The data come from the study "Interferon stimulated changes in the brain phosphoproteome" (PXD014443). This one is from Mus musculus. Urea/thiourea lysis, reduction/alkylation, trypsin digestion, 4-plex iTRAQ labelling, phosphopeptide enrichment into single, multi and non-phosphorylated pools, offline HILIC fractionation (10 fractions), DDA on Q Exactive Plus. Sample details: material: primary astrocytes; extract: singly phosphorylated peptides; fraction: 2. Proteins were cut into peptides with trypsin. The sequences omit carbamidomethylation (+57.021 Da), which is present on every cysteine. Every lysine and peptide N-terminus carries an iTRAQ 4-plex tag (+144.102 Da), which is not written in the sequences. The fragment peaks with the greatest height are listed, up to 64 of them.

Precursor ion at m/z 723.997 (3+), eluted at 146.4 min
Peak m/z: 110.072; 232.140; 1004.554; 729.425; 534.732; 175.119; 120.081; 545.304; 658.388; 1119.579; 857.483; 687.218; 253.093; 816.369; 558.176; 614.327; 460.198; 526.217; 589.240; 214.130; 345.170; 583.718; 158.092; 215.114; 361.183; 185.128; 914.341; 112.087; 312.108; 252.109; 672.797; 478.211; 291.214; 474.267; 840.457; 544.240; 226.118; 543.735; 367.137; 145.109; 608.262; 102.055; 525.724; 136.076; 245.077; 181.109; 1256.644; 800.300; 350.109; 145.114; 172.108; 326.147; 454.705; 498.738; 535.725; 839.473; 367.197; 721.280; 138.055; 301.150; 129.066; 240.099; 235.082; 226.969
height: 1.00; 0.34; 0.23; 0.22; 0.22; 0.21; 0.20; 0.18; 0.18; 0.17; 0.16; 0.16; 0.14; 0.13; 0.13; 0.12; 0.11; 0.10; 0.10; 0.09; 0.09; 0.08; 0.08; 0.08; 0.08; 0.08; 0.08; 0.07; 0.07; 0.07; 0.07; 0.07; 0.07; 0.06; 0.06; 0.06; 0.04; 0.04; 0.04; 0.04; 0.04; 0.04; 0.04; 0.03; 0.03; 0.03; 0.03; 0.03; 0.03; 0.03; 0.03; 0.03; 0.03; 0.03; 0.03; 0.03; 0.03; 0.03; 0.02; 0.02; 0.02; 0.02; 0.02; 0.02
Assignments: [(102.055, "imm(E)"), (110.072, "imm(H)"), (112.087, "imm(R-NH3)"), (120.081, "imm(F)"), (145.109, "cleaved tag"), (158.092, "y1-NH3"), (175.119, "y1"), (185.128, "int AL"), (214.130, "y2-H2O"), (215.114, "y2-NH3"), (232.140, "y2"), (245.077, "int DE"), (252.109, "int NH"), (253.093, "int HD"), (312.108, "b1"), (345.170, "b2-H3PO4"), (361.183, "y3"), (367.137, "int NHD"), (460.198, "b3-H3PO4"), (474.267, "y4"), (534.732, "b8-H3PO4++"), (545.304, "y5"), (558.176, "b3"), (583.718, "b8++"), (589.240, "b4-H3PO4"), (608.262, "b9-H3PO4++"), (658.388, "y6"), (687.218, "b4"), (721.280, "b10++"), (729.425, "y7"), (800.300, "b5"), (816.369, "b6-H3PO4"), (839.473, "y8-H2O"), (840.457, "y8-NH3"), (857.483, "y8"), (914.341, "b6"), (1004.554, "y9"), (1119.579, "y10"), (1256.644, "y11")]
Proposed peptide: S(ph)MDELNHDFQALALEGR
Confidence: confident, 99%
Bonds covered: 15 of 16
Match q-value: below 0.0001
From protein: Pumilio homolog 1 (Pum1, Q80U78)
Position in protein: 124-140
Organism: Mus musculus
Measured neutral mass: 2168.969 Da